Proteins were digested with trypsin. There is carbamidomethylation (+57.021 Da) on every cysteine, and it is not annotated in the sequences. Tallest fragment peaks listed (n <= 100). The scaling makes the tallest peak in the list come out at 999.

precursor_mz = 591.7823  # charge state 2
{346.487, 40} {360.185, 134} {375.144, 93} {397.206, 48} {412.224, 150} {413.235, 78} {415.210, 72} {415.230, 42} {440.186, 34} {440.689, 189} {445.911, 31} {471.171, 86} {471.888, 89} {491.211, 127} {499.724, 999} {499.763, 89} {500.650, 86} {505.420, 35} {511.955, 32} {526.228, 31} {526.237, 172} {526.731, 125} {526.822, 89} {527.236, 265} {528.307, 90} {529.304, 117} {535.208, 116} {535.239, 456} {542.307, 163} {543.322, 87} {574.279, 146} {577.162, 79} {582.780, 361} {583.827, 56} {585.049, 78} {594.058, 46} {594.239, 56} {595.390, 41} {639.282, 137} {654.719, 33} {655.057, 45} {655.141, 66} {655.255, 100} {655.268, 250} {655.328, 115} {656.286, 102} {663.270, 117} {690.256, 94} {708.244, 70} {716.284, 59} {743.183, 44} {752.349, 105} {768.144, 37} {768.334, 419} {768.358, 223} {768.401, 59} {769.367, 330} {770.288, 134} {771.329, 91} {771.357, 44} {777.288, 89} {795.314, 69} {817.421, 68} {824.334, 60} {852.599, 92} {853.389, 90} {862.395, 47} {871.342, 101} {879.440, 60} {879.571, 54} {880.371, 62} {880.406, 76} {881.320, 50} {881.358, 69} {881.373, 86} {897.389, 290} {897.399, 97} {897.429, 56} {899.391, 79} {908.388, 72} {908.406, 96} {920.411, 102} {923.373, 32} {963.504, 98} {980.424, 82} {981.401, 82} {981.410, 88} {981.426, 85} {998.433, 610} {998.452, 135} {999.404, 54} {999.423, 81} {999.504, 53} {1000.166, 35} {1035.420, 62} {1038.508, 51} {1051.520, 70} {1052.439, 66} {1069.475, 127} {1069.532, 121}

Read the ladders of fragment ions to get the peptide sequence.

Precursor at m/z 591.7823 and 2+, hence neutral mass 1181.550 Da.

y ladder as read from the C-terminus, with water plus a proton (19.018) as the base:
y ion 412.224: +393.206 = unidentified residues
y ion 655.255: +243.031 = Y(+79.97)
y ion 768.334: +113.079 = L/I
y ion 897.389: +129.055 = E
y ion 998.433: +101.044 = T
y ion 1069.475: +71.042 = A
Gap between the last y ion and the whole peptide (MH+): 113.08 = L/I

With a proton (1.007) as the starting point, the b ladder from the N-terminus reads:
b ion 528.307: +527.300 = unidentified residues
b ion 771.329: +243.022 = Y(+79.97)
b ion 908.388: +137.059 = H
Gap between the last b ion and the whole peptide (MH+, less water): 256.16 = perhaps K + Q (order unknown)

Together the steps give LATELY(ph)H[256.16], with each open stretch written as its mass. I and L are not distinguished.

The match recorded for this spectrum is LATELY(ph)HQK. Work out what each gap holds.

Gap 256.16 -> QK (256.154)
The peptide's calculated mass is 1181.548 Da.

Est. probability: 0.99
Interpreted peaks: y3 412.224 | y4 655.255 | y5 768.334 | y6 897.389 | y7 998.433 | y7++ 499.724 | y8 1069.475 | y8++ 535.239 | b5 528.307 | b6 771.329 | b7 908.388 | y6-NH3 880.371 | y6-H2O++ 440.186 | y6-NH3++ 440.689 | y7-H2O 980.424 | y7-NH3 981.410 | y7-NH3++ 491.211 | y8-NH3 1052.439 | y8-H2O++ 526.237 | y8-NH3++ 526.731 | b4-H2O 397.206 | p-H2O++ 582.780 | y7-H2O M+1 981.426